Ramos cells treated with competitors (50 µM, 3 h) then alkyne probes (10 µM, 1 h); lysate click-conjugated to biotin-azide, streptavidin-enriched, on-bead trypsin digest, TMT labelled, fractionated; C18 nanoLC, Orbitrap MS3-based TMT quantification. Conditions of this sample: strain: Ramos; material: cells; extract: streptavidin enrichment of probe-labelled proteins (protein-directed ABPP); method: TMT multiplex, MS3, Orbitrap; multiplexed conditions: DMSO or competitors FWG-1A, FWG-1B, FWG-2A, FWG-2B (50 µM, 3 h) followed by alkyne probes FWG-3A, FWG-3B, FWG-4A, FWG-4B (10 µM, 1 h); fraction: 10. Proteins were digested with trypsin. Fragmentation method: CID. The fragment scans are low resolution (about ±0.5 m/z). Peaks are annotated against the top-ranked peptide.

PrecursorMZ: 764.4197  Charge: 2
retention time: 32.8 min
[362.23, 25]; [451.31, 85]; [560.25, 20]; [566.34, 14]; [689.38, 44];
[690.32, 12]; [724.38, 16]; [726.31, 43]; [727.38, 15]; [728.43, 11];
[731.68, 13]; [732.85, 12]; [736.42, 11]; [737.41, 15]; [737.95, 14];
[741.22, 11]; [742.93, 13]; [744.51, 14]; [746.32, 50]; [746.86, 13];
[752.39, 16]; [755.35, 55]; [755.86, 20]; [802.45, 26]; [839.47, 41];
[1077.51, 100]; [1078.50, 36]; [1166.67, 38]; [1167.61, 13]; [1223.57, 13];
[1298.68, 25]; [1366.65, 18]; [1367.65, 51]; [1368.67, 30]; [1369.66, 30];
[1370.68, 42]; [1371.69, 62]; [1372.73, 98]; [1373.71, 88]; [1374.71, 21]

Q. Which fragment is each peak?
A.
  451.31 y1 +K(tmtpro)
  566.34 y2 +D
  726.31 y3 +C(cam)
  839.47 y4 +I
  1166.67 y7 +PTE
  362.23 b1 +(tmtpro)-G
  560.25 b3 +PT
  689.38 b4 +E
  802.45 b5 +I
  1077.51 b7 +C(cam)D
  755.35 precursor-H2O++
  690.32 b4 M+1
  727.38 y3 M+1
  1078.50 b7 M+1
  1167.61 y7 M+1

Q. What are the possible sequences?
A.
1. (tmtpro)-GPTEIC(cam)DK(tmtpro) (prob. 0.99)

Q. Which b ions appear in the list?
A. b1, b3, b4, b5 and b7.

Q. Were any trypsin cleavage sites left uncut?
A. No, none.

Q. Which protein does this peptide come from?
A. UPF0729 protein C18orf32 (C18orf32, Q8TCD1), residues 66 to 73.